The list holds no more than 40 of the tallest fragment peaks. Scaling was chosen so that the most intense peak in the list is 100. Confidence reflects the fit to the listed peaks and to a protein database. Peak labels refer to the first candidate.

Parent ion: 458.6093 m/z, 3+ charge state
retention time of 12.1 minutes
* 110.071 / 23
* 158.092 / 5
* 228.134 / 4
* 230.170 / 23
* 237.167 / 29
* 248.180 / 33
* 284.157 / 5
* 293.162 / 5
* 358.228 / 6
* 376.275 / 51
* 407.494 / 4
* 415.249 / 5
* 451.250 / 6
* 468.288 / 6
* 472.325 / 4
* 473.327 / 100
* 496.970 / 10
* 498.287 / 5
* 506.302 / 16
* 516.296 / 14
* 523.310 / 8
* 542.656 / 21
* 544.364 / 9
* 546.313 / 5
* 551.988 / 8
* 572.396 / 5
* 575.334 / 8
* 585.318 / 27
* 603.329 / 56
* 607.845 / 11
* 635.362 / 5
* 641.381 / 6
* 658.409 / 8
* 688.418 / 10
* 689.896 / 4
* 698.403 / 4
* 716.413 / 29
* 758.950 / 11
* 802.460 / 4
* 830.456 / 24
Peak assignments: 228.134 -> int(LN); 230.170 -> cleaved tag; 237.167 -> y2++; 358.228 -> b1; 376.275 -> y1; 415.249 -> b2; 473.327 -> y2; 498.287 -> b3-H2O; 516.296 -> b3; 544.364 -> y3; 575.334 -> a4; 585.318 -> b4-H2O; 603.329 -> b4; 641.381 -> y4-NH3; 658.409 -> y4; 688.418 -> a5; 698.403 -> b5-H2O; 716.413 -> b5; 802.460 -> a6; 830.456 -> b6
Sequence: (tmt)-QGTSLNAPK(tmt)
Confidence: 99%
PTMs: a TMT 6/10/11-plex tag on the N-terminus and a TMT 6/10/11-plex tag on K9
Elemental formula: C54[13C]8H106N14[15N]2O18
Calculated mass: 1372.8080 Da
Bonds covered: 8 of 8
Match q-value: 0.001
Organism: Chaetomium thermophilum
Observed mass: 1372.806 Da
Order not shown by the fragments: none

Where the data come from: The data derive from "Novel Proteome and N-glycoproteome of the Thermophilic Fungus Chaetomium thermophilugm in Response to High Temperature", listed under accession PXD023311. Sample origin: Thermochaetoides thermophila. Sample details: strain: CGMCC 3.17990; material: mycelium; medium: CCM medium; time: 3 days growth; temperature: 30, 50 and 55 °C mixed in one TMT set; fraction: 12. Cleaved with trypsin. Peptides were fragmented with HCD and the spectra were recorded on Q Exactive Plus.